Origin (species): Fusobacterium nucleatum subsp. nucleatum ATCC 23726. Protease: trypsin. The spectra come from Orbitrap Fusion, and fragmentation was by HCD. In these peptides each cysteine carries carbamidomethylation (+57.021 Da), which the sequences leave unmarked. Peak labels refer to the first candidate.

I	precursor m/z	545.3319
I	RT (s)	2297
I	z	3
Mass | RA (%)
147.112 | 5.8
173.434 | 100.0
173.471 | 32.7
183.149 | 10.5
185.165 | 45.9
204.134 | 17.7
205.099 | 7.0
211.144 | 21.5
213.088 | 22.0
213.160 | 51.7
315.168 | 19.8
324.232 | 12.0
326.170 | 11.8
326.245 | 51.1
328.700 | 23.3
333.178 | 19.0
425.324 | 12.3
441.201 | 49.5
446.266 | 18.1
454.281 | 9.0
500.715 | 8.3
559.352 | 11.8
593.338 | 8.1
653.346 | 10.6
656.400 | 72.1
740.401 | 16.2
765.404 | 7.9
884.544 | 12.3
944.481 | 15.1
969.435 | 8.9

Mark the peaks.
y1 +K = 147.112; y2 +G = 204.134; y3 +E = 333.178; y4 +I = 446.266; y5 +L = 559.352; y6 +P = 656.400; y6++ = 328.700; b2 +VI = 213.160; b3 +I = 326.245; y3-H2O = 315.168; a2 = 185.165; internal-LP-CO = 183.149; internal-LP = 211.144; internal-PD = 213.088; internal-LPL = 324.232; internal-PDI = 326.170; internal-PDID = 441.201

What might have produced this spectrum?
VIIVPDIDLPLIEGK - high, 99%

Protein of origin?
UDP-3-O-acylglucosamine N-acyltransferase (lpxD, Q8R6D9), residues 57 to 71.

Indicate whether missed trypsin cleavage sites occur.
None.

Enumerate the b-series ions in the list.
b2 and b3.

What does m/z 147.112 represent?
The peak at m/z 147.112 is assigned to y1, which represents the last residue (K), charge 1+.